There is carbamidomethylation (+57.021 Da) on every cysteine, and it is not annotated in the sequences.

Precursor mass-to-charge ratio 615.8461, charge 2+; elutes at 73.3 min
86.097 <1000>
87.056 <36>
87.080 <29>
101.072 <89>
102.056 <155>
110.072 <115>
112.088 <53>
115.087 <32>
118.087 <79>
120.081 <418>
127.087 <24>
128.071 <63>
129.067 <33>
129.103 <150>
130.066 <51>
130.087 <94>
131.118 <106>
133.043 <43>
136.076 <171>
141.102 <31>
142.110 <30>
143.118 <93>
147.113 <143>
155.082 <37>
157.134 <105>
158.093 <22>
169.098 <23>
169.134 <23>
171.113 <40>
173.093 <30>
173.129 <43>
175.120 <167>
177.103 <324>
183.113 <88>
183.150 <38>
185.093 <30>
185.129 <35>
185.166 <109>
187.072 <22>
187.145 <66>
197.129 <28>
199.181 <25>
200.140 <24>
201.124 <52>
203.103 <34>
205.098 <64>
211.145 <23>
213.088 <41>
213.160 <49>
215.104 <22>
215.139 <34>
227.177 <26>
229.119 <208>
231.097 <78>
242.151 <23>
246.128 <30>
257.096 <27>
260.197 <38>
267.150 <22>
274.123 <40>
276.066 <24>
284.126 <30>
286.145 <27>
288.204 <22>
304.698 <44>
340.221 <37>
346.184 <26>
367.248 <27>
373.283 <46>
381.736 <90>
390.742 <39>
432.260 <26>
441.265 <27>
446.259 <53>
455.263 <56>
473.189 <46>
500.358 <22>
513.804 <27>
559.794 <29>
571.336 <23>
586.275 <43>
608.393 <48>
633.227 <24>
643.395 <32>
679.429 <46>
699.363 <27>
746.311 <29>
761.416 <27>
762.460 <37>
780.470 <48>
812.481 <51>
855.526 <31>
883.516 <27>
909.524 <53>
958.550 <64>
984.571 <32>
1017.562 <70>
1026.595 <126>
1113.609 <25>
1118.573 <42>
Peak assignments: 118.087 y1 | 1026.595 y9 | 513.804 y9^2 | 205.098 b2 | 571.336 b5 | 812.481 b7 | 883.516 b8 | 984.571 b9 | 1113.609 b10 | 229.119 y2-18 | 177.103 a2 | 855.526 a8 | 367.248 int. PLR | 608.393 int. PLRLQ | 679.429 int. PLRLQA | 86.097 imm. L/I | 101.072 imm. Q | 102.056 imm. E | 112.088 imm. R-17 | 120.081 imm. F
Rank 1: GFPLRLQATEV
Chance of being right: 50%
Precursor neutral mass: 1229.678 Da

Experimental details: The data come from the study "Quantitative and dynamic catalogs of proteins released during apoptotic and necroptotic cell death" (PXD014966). This one is from Homo sapiens. The digest was prepared with trypsin. Fragmentation mode: HCD.